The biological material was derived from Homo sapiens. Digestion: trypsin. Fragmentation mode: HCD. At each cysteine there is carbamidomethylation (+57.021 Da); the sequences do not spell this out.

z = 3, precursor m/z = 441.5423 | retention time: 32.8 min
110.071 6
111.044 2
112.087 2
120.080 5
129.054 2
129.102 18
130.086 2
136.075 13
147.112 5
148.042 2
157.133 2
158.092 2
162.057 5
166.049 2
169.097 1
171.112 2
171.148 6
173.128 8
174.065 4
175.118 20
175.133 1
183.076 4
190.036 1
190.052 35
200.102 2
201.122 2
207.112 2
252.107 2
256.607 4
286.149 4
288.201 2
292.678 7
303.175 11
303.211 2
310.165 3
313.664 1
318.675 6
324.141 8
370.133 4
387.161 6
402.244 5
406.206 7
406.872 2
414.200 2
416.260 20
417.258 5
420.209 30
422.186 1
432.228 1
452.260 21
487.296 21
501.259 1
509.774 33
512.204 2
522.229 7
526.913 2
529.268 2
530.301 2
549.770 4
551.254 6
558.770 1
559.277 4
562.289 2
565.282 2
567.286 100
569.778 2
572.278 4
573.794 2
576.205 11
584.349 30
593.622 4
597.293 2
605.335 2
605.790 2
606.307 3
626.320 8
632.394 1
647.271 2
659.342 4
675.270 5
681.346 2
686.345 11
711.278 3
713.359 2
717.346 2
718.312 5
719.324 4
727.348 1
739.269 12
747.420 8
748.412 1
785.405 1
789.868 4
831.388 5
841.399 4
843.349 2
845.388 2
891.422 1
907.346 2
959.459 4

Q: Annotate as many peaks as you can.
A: y1 175.118, y2 303.175, y3 416.260, y4 487.296, y5 584.349, y5(2+) 292.678, y7(2+) 452.260, y8(2+) 509.774, y9(2+) 567.286, b1 190.052, b4 576.205, b5 739.269, y1-NH3 158.092, y2-NH3 286.149, y8-NH3(2+) 501.259, y9-NH3(2+) 558.770, b4-CH4SO 512.204, b5-CH4SO 675.270, a1 162.057, a5 711.278, precursor-CH4SO(3+) 420.209, PA internal 169.097, DDR internal 387.161, imm R-NH3 112.087, imm Y 136.075

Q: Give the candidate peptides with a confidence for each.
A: [Acetyl]-M[Oxidation]DDRYPALQR, 0.99

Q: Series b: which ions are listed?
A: b1, b4 and b5.